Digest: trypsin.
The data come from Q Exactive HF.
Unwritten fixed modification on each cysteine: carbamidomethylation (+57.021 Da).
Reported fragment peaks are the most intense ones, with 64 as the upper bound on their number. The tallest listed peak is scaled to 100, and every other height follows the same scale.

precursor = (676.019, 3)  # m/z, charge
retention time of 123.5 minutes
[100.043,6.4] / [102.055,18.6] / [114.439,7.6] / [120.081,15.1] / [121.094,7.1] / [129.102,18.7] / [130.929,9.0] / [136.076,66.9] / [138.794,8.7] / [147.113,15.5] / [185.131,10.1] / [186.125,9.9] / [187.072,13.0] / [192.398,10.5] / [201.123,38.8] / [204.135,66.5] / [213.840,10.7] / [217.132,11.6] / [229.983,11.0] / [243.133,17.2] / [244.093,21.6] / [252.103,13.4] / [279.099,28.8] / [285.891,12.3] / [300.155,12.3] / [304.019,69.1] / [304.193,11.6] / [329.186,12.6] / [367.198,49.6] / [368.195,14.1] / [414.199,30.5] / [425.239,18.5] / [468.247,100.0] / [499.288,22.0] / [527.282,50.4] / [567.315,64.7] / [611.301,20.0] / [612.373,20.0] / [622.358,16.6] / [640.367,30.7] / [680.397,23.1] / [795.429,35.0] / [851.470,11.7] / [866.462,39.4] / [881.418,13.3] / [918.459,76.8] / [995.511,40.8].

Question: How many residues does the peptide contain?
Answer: Peptide length = 19 residues.

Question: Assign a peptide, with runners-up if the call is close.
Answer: LN(deam)GALGIYDIEADLVTYGK [highly likely]

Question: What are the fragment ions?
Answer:
- 147.113: y1
- 204.135: y2
- 367.198: y3
- 468.247: y4
- 567.315: y5
- 680.397: y6
- 795.429: y7
- 866.462: y8
- 995.511: y9
- 527.282: b6
- 640.367: b7
- 918.459: b9
- 129.102: y1-18
- 186.125: y2-18
- 622.358: b7-18
- 201.123: a2
- 499.288: a6
- 612.373: a7
- 185.131: internal-AL
- 187.072: internal-AD
- 243.133: internal-IE
- 244.093: internal-N(deam)GA
- 279.099: internal-YD
- 300.155: internal-ADL
- 102.055: imm E
- 136.076: imm Y

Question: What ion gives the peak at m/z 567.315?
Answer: m/z 567.315 is due to y5, that is, the last 5 residues (VTYGK), charge 1+.